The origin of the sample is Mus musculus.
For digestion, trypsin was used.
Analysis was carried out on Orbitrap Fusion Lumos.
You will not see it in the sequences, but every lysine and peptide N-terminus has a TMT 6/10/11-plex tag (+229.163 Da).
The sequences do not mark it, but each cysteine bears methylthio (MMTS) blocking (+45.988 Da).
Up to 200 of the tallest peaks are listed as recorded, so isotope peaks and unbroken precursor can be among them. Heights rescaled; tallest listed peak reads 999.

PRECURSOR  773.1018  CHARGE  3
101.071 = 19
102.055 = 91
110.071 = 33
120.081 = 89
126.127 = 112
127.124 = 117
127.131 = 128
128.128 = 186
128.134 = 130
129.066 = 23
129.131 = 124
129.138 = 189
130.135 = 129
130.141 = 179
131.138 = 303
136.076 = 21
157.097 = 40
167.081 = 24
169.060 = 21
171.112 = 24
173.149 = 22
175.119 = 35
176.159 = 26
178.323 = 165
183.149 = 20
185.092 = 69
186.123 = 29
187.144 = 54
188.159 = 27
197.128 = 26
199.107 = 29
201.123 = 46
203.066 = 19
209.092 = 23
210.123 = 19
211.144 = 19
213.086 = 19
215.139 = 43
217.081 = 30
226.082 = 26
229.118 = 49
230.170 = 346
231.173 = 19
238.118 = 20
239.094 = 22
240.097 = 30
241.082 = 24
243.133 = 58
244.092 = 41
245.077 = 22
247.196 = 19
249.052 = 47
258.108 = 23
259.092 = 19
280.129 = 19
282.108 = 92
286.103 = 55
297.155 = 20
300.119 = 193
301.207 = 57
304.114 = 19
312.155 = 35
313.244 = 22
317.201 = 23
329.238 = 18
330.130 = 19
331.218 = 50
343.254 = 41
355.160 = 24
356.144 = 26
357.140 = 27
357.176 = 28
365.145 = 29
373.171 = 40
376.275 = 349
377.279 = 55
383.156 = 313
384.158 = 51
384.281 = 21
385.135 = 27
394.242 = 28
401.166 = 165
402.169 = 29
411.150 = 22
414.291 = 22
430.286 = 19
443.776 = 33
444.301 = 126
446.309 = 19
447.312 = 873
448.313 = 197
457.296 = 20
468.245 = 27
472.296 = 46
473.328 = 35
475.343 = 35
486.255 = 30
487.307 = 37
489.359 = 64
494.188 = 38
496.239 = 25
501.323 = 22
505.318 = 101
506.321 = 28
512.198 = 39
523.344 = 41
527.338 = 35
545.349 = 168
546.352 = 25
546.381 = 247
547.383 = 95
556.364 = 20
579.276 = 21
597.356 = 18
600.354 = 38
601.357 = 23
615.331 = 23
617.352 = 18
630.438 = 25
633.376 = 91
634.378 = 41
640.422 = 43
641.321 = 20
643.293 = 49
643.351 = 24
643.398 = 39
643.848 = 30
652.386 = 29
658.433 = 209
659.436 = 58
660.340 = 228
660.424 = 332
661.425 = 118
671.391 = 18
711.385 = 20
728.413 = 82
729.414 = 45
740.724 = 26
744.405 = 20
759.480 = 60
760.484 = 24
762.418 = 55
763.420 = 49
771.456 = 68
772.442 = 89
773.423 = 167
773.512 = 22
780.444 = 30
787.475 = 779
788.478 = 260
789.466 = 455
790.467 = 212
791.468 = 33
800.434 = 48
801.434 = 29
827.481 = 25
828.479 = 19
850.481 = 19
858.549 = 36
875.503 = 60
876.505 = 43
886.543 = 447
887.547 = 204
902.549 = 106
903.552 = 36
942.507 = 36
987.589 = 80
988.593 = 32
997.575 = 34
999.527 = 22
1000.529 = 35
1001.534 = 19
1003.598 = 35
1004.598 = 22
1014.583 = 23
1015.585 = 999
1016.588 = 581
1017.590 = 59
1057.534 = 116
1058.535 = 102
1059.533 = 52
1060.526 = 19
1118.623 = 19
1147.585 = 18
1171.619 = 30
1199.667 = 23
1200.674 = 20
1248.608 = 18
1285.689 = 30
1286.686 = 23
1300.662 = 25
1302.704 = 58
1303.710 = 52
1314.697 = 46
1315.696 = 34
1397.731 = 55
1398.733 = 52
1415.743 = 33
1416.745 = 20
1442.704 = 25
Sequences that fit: {"TITLEVEPSDTIENVKA": 0.99}
PTMs: only the fixed ones; Molecular formula: C96[13C]8H175N21[15N]2O35; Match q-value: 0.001; Neutral mass: 2316.284 Da; Specificity: one end was not made by the enzyme; Order not fixed by the main ion series: P8-S9, K16-A17
Peak labels:
- immonium E, 102.055
- tag reporter, 126.127
- tag reporter, 127.124
- tag reporter, 127.131
- tag reporter, 128.128
- tag reporter, 128.134
- tag reporter, 129.131
- tag reporter, 129.138
- tag reporter, 130.135
- tag reporter, 130.141
- tag reporter, 131.138
- int PS-CO, 157.097
- int PS-H2O, 167.081
- int PS, 185.092
- int IT-CO, 187.144
- int IT-H2O, 197.128
- int EV-CO, 201.123
- int SD, 203.066
- int IT, 215.139
- int DT, 217.081
- int EN-H2O, 226.082
- int EV, 229.118
- tag ion, 230.170
- tag ion isotope, 231.173
- int LE, 243.133
- int EN, 244.092
- int PSD-H2O, 282.108
- int SDT-H2O, 286.103
- int PSD, 300.119
- int SDT, 304.114
- b1, 331.218
- int IEN, 357.176
- int PSDT, 401.166
- int PSDT isotope, 402.169
- y2-NH3, 430.286
- b2, 444.301
- y2, 447.312
- y2 isotope, 448.313
- b3-H2O, 527.338
- b3, 545.349
- b3 isotope, 546.352
- y3, 546.381
- y3 isotope, 547.383
- a4, 630.438
- b4-H2O, 640.422
- int PSDTIE, 643.293
- y10-NH3^2+, 643.351
- y4-NH3, 643.398
- y10-NH3^2+ isotope, 643.848
- b4, 658.433
- b4 isotope, 659.436
- y4, 660.424
- y4 isotope, 661.425
- a5, 759.480
- a5 isotope, 760.484
- y5-H2O, 771.456
- b5, 787.475
- b5 isotope, 788.478
- y5, 789.466
- y5 isotope, 790.467
- y5 2nd isotope, 791.468
- a6, 858.549
- b6, 886.543
- b6 isotope, 887.547
- y6, 902.549
- y6 isotope, 903.552
- a7, 987.589
- a7 isotope, 988.593
- b7-H2O, 997.575
- y7, 1003.598
- y7 isotope, 1004.598
- b7, 1015.585
- b7 isotope, 1016.588
- b7 2nd isotope, 1017.590
- y8, 1118.623
- b9, 1199.667
- b9 isotope, 1200.674
- y10-NH3, 1285.689
- y10-NH3 isotope, 1286.686
- y10, 1302.704
- y10 isotope, 1303.710
- b10, 1314.697
- b10 isotope, 1315.696
- b11-H2O, 1397.731
- b11-H2O isotope, 1398.733
- b11, 1415.743
- b11 isotope, 1416.745